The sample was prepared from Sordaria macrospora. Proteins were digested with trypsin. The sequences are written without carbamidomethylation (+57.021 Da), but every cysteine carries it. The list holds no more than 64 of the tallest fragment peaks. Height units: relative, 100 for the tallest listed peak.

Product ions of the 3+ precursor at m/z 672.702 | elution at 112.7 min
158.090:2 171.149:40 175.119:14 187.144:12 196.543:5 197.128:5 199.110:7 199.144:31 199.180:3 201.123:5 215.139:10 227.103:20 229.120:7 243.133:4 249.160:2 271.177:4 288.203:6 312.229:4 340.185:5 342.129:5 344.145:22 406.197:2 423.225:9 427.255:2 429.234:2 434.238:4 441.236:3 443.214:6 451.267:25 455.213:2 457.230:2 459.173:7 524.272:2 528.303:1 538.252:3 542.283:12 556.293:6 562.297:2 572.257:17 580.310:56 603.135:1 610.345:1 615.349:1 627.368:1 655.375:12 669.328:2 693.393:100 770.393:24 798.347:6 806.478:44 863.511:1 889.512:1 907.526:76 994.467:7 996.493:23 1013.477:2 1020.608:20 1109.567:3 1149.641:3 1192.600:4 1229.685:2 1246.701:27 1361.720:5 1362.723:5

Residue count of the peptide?
17 residues.

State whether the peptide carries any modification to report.
The answer is no.

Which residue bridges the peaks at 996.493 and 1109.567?
The spacing of 113.074 matches leucine or isoleucine (L/I), whose residue mass is 113.084.

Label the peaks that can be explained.
175.119 (y1 +R), 288.203 (y2 +L), 451.267 (y3 +Y), 580.310 (y4 +E), 693.393 (y5 +L), 806.478 (y6 +L), 907.526 (y7 +T), 1020.608 (y8 +I), 1246.701 (y10 +PE), 199.144 (b2 +VV), 312.229 (b3 +L), 427.255 (b4 +D), 542.283 (b5 +D), 770.393 (b7 +ID), 996.493 (b9 +PE), 1109.567 (b10 +I), 158.090 (y1-17), 271.177 (y2-17), 434.238 (y3-17), 562.297 (y4-18), 889.512 (y7-18), 1229.685 (y10-17), 615.349 (y10-17^2), 524.272 (b5-18), 1192.600 (b11-18), 171.149 (a2), 187.144 (int IT-28), 197.128 (int IT-18), 199.110 (int PE-28), 201.123 (int LD-28), 215.139 (int IT), 227.103 (int PE), 229.120 (int LD), 243.133 (int EI), 340.185 (int PEI), 342.129 (int DPE), 344.145 (int LDD), 406.197 (int LEY), 441.236 (int PEIT), 443.214 (int VLDD), 455.213 (int IDPE), 457.230 (int LDDI), 459.173 (int DDID)

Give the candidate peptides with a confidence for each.
- VVLDDIDPEITLLEYLR (0.99)

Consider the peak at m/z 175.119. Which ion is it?
m/z 175.119 is due to y1, that is, the last residue (R), charge 1+.

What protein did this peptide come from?
xanthine dehydrogenase (SMACR_04084, A0A8S8ZLZ7), residues 41 to 57.

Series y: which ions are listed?
y1, y2, y3, y4, y5, y6, y7, y8 and y10.

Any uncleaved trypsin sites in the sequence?
Count: 0.